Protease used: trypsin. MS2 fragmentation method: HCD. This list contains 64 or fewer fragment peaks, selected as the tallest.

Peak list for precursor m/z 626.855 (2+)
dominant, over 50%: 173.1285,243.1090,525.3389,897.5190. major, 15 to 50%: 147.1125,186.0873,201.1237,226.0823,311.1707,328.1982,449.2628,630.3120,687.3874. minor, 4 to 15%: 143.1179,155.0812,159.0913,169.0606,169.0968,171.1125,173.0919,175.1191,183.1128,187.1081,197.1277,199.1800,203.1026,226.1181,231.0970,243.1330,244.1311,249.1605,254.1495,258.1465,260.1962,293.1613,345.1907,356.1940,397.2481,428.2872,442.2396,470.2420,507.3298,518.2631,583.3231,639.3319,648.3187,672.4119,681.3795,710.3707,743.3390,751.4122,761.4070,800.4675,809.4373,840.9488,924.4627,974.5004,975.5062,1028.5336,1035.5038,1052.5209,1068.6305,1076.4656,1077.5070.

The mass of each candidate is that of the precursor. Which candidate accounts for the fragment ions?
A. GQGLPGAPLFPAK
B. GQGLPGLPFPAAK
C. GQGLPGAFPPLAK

Candidate C. Per candidate, the matched b and y ions number 8 for A, 7 for B and 10 for C.

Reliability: 99%
Peaks accounted for: {"int(GL-CO)": 143.1179, "y1": 147.1125, "int(PG)": 155.0812, "b2-NH3": 169.0606, "int(GL)": 171.1125, "b2": 186.0873, "y2-NH3": 201.1237, "b3-NH3": 226.0823, "int(PGA)": 226.1181, "b3": 243.1090, "y6-NH3^2": 328.1982, "b4": 356.1940, "y4": 428.2872, "y9^2": 449.2628, "int(PGAFP)": 470.2420, "y5": 525.3389, "y6": 672.4119, "y8": 800.4675, "y9": 897.5190}